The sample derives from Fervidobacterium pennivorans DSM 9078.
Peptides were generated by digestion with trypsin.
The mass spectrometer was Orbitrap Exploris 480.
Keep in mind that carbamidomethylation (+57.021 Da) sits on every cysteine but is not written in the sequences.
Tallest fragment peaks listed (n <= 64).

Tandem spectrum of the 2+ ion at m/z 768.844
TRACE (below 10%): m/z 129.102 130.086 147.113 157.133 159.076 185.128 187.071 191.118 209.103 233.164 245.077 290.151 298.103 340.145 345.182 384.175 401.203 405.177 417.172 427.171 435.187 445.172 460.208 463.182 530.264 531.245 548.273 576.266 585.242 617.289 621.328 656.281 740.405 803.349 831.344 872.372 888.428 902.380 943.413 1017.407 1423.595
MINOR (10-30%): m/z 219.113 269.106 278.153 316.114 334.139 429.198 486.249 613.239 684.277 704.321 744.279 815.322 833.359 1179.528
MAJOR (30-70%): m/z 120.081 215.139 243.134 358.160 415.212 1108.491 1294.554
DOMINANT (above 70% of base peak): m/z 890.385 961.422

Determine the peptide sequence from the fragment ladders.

Neutral precursor mass: 1535.673 Da, from m/z 768.844 at charge 2+.

y series read C-terminus first; origin at water plus a proton (19.018):
y1 147.113: +128.095 = K
y2 278.153: +131.040 = M
y3 415.212: +137.059 = H
y4 486.249: +71.037 = A
y5 617.289: +131.040 = M
y? 890.385: +273.096 = maybe C(+57.02) + L/I, or S + W; order not shown
y? 961.422: +71.037 = A
y? 1108.491: +147.069 = F
y? 1179.528: +71.037 = A
y? 1294.554: +115.026 = D
y? 1423.595: +129.041 = E
From: last y ion; to: whole peptide (MH+); difference: 113.09 = L/I

b series from the N-terminal end, starting value H+ (1.007):
b2 243.134: +242.127 = maybe E + L/I, or K + N; order not shown
b3 358.160: +115.026 = D
b4 429.198: +71.038 = A
b5 576.266: +147.068 = F
b? 704.321: +128.055 = maybe Q, or A + G; order not shown
b? 833.359: +129.038 = E

b 704.321 plus y 890.385 differs from the neutral mass plus two protons by 57.02 = G
b 833.359 plus y 617.289 differs from the neutral mass plus two protons by 87.04 = S

Peptide match LEDAFAGESMAHMK; calc. mass 1535.675 Da. Caveat: nothing in these steps tells L from I.

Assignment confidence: near certain
Ions assigned:
120.081 → immonium F
129.102 → y1-H2O
130.086 → y1-NH3
147.113 → y1
159.076 → DA-CO internal
187.071 → DA internal
191.118 → AF-CO internal
209.103 → AH internal
215.139 → a2
219.113 → AF internal
243.134 → b2
245.077 → ED internal
269.106 → HM internal
278.153 → y2
290.151 → AFA internal
298.103 → EDA-H2O internal
316.114 → EDA internal
334.139 → DAF internal
340.145 → MAH internal
358.160 → b3
401.203 → a4
405.177 → DAFA internal
415.212 → y3
429.198 → b4
463.182 → EDAF internal
486.249 → y4
548.273 → a5
576.266 → b5
617.289 → y5
704.321 → b7
833.359 → b8
872.372 → y8-H2O
890.385 → y8
902.380 → b9-H2O
943.413 → y9-H2O
961.422 → y9
1108.491 → y10
1179.528 → y11
1294.554 → y12
1423.595 → y13